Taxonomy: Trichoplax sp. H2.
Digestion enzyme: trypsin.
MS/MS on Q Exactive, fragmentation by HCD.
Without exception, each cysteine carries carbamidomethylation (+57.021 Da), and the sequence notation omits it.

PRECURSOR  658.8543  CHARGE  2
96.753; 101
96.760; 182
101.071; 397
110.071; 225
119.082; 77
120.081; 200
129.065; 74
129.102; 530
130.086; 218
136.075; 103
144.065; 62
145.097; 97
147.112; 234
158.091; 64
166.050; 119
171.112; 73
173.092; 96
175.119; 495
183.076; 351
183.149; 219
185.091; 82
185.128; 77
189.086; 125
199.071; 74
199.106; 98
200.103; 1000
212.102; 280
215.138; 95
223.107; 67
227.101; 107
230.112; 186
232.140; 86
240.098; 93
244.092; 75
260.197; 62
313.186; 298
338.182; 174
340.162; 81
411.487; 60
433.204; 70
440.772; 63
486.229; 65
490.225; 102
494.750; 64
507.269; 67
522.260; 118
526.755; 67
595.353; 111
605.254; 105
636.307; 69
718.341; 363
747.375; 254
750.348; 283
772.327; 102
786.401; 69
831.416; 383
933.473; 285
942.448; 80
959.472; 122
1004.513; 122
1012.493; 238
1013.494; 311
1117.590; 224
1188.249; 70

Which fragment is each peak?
{"b2": 200.103, "y1-H2O": 129.102, "imm. Q": 101.071, "b2-NH3": 183.076, "b3": 313.186, "y8": 933.473, "y6": 747.375, "y1": 147.112, "y10": 1117.590, "y1-NH3": 130.086, "y9": 1004.513, "y2": 260.197}

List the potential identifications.
AQLASVCNNVIK
Confidence: 0.99
Also possible: none close

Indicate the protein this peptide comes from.
Calcium-transporting ATPase (TRIADDRAFT_28963, B3S4L8, Trichoplax adhaerens), residues 466 to 477.